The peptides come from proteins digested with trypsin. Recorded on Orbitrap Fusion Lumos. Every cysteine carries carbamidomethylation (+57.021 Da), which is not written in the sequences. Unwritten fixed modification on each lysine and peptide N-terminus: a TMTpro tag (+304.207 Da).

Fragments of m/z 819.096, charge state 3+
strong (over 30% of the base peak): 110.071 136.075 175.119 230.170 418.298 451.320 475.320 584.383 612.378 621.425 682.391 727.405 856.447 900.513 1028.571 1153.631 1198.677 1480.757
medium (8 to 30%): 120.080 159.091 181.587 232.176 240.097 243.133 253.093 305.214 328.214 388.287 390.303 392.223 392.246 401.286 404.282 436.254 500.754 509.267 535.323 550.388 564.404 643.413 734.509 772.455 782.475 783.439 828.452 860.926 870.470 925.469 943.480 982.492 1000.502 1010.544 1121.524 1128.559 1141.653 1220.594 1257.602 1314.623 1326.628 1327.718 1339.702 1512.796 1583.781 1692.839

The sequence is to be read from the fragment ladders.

For the precursor at m/z 819.096 in charge state 3+, the neutral mass is 2454.266 Da.

y series, C-terminal end first, starting from the mass of water plus a proton (19.018):
y1 175.119: +156.101 = R
y3 401.286: +226.167 = a gap consistent with L/I + L/I
y5 643.413: +242.127 = a gap that may be E + L/I (this step gives no order)
y6 772.455: +129.042 = E
y7 900.513: +128.058 = Q
y8 1028.571: +128.058 = Q
y9 1141.653: +113.082 = L/I
y10 1198.677: +57.024 = G
y11 1327.718: +129.041 = E
y13 1512.796: +185.078 = a gap that may be A + N, or G + Q (this step gives no order)
Interval from the last y ion to the full peptide (MH+): 942.48 = a gap, not read here

The b ions, taken from the N-terminus, build up from a proton (1.007):
b1 418.298: +417.291 = L/I with the terminal +304.21
b2 475.320: +57.022 = G
b3 612.378: +137.058 = H
b4 727.405: +115.027 = D
b5 856.447: +129.042 = E
b6 943.480: +87.033 = S
b7 1000.502: +57.022 = G
b8 1128.559: +128.057 = Q
b9 1257.602: +129.043 = E
b10 1314.623: +57.021 = G

From these steps alone: LGHDESGQEGLQQE[242.127 Da][226.167 Da]R. Any L could be I.

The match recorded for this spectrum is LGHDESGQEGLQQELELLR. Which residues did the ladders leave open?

- LE: calculated 242.127, observed 242.127
- LL: calculated 226.168, observed 226.167
Whole peptide: calculated 2454.268 Da, measured 2454.266.

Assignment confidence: 99%
Peak identities: 110.071 (imm(H)), 175.119 (y1), 243.133 (internal-EL), 253.093 (internal-HD), 305.214 (tag ion), 390.303 (a1), 401.286 (y3), 418.298 (b1), 475.320 (b2), 500.754 (b7 2+), 584.383 (a3), 612.378 (b3), 643.413 (y5), 727.405 (b4), 772.455 (y6), 828.452 (a5), 856.447 (b5), 900.513 (y7), 925.469 (b6-H2O), 943.480 (b6), 982.492 (b7-H2O), 1000.502 (b7), 1028.571 (y8), 1128.559 (b8), 1141.653 (y9), 1198.677 (y10), 1257.602 (b9), 1314.623 (b10), 1327.718 (y11), 1512.796 (y13)